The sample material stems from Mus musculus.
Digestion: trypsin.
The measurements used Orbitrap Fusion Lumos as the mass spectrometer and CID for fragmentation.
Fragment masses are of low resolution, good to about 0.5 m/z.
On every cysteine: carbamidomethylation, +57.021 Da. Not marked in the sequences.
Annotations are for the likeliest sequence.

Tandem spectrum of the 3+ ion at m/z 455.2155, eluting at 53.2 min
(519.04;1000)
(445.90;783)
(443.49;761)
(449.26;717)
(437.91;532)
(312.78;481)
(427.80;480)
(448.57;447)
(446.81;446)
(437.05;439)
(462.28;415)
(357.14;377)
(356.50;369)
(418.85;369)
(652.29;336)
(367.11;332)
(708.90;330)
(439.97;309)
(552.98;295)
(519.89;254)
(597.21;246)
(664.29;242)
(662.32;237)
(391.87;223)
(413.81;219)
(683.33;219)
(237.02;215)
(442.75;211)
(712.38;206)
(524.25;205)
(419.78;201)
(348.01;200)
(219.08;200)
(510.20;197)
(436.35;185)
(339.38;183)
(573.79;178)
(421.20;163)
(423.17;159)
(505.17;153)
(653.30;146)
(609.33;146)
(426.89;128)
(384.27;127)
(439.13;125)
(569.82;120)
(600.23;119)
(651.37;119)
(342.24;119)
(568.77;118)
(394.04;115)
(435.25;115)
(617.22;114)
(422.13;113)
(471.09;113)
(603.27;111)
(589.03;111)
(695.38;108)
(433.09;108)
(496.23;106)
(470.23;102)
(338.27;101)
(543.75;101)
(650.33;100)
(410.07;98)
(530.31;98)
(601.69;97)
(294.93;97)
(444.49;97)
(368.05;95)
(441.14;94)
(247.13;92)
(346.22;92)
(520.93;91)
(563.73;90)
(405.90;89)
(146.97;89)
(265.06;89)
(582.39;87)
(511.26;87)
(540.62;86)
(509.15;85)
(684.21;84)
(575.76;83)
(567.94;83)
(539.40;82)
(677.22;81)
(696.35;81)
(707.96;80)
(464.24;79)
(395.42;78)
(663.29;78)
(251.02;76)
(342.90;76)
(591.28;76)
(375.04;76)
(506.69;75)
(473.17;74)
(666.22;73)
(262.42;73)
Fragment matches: y_1 +K = 146.97 | y_3 +YL = 423.17 | y_4 +S = 510.20 | y_5 +S = 597.21 | y_6 +N[Deamidated] = 712.38 | y_6++ = 357.14 | b_4 = 505.17 | b_5 +F = 652.29 | b_6++ +N[Deamidated] = 384.27 | b_7++ +S = 427.80 | b_9++ +SY = 552.98 | precursor-H2O+++ = 449.26 | y_4 iso1 = 511.26 | b_5 iso1 = 653.30
What it could be:
  FHYGFN[Deamidated]SSYLK (prob. 0.98)
Modifications: deamidation on N6
Elemental formula: C66H86N14O18
Matched intensity: 19%
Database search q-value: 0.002
Residues the ladder does not order: F1-G4